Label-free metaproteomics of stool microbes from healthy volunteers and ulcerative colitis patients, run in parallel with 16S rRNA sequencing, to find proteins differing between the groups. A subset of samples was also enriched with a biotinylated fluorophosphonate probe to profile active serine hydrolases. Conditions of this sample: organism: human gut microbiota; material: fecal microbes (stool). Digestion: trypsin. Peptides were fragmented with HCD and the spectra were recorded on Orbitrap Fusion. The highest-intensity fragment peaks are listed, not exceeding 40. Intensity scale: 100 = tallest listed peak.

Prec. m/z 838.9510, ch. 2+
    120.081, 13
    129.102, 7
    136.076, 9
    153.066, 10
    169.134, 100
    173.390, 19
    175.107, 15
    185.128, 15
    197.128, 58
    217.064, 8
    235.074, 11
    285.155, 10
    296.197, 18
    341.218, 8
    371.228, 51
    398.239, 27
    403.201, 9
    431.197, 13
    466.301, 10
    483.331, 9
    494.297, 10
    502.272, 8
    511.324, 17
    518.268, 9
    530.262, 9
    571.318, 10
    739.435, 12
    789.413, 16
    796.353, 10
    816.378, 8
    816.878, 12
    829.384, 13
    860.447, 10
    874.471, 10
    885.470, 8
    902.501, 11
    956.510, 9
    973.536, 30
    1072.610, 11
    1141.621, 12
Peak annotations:
m/z 175.107: y2
m/z 371.228: y4
m/z 518.268: y5
m/z 185.128: b2
m/z 398.239: b4
m/z 511.324: b5
m/z 739.435: b7
m/z 902.501: b8
m/z 973.536: b9
m/z 1072.610: b10
m/z 874.471: y9-CH4SO
m/z 494.297: b5-NH3
m/z 885.470: b8-NH3
m/z 956.510: b9-NH3
m/z 1141.621: b11-H2O
m/z 483.331: a5
m/z 285.155: int AVN
m/z 296.197: int PVV
m/z 341.218: int NIL
m/z 431.197: int VSM[+15.9949]P
m/z 136.076: imm Y
Call: IAVNILDYAVSM[+15.9949]PVVG, secure, 99%
PTMs: oxidation on M12; Formula: C76H125N17O23S; Explained intensity: 48%; Bond coverage: 10 of 15; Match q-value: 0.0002; Observed mass: 1675.887 Da; Stretches of unproven order: I1-A2, V3-N4, L6-D7, P13-V14, V15-G16